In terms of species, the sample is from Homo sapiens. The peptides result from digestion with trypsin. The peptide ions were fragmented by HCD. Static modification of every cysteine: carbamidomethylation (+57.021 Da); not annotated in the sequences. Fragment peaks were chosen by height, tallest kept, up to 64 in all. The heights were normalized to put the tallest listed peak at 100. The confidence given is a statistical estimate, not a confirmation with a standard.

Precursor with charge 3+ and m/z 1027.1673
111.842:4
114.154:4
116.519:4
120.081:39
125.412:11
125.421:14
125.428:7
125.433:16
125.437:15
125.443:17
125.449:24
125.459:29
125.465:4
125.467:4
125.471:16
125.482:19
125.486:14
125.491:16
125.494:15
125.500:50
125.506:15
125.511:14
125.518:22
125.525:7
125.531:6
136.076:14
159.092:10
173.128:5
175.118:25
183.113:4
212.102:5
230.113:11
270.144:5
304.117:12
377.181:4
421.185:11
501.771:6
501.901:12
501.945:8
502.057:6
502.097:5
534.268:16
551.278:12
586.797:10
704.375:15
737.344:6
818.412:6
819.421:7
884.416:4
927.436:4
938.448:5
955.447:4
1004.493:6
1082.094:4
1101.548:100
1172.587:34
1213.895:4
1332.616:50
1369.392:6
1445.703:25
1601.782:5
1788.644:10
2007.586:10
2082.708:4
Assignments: 120.08 (imm. F), 136.08 (imm. Y), 159.09 (imm. W), 175.12 (y1), 212.10 (internal TQ-H2O), 230.11 (internal TQ), 270.14 (b3-H2O), 377.18 (internal FTQ), 421.19 (y3), 534.27 (y4), 551.28 (y9^2), 586.80 (y10^2), 704.38 (y6), 737.34 (b7), 818.41 (y7), 884.42 (b8), 955.45 (b9), 1004.49 (y8), 1101.55 (y9), 1172.59 (y10), 1332.62 (y11), 1445.70 (y12), 1601.78 (y14)
Best hit: VSTYTNAFAFTQFGVLCAPWNGLLMDR 99%
Mods: only the fixed ones | Elemental formula: C141H207N35O39S2 | Backbone bonds with an ion: 14 of 26 | Source protein: Equilibrative nucleobase transporter 1 (SLC43A3, Q8NBI5) | Protein positions: 315-341 | Species: Homo sapiens | Neutral mass: 3078.480 Da | Stretches of unproven order: V1-A7, F10-F13, G14-V15, G22-L23, M25-D26